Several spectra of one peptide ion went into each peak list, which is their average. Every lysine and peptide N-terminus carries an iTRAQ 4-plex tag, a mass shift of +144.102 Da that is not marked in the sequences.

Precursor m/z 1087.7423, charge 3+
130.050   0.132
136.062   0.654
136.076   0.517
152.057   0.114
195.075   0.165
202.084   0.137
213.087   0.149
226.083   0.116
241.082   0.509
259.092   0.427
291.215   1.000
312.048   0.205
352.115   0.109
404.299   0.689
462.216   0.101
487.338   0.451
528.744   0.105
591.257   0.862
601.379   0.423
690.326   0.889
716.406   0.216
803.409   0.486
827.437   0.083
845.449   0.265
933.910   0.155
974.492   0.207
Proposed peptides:
- EGMEVLS[Phospho]S[Phospho]DEEEEEEYEEDNT[Phospho]LK [fairly confident, 85%]
- EGMEVLSS[Phospho]DEEEEEEY[Phospho]EEDNT[Phospho]LK [doubtful, 10%]
- EGMEVLS[Phospho]SDEEEEEEY[Phospho]EEDNT[Phospho]LK [doubtful, 5%]
The fragments leave the site open.
Molecular formula: C119[13C]6H196N27[15N]2O64P3S
Matched intensity: 77%
Bond coverage: 6 of 22
Taxon: Plasmodium falciparum
Stretches of unproven order: E1-M3, S7-T21
Labelled peaks (top candidate): y1 = 291.215, b5 = 690.326, b4 = 591.257, y2 = 404.299, imm. Y = 136.076, internal EE-H2O = 241.082, b6 = 803.409, y3-H3PO4 = 487.338, internal EE = 259.092, y4-H3PO4 = 601.379, y6-H3PO4 = 845.449, y5-H3PO4 = 716.406, y7-H3PO4 = 974.492, b3 = 462.216

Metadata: Organism(s): Plasmodium falciparum. Fragmentation was done with HCD.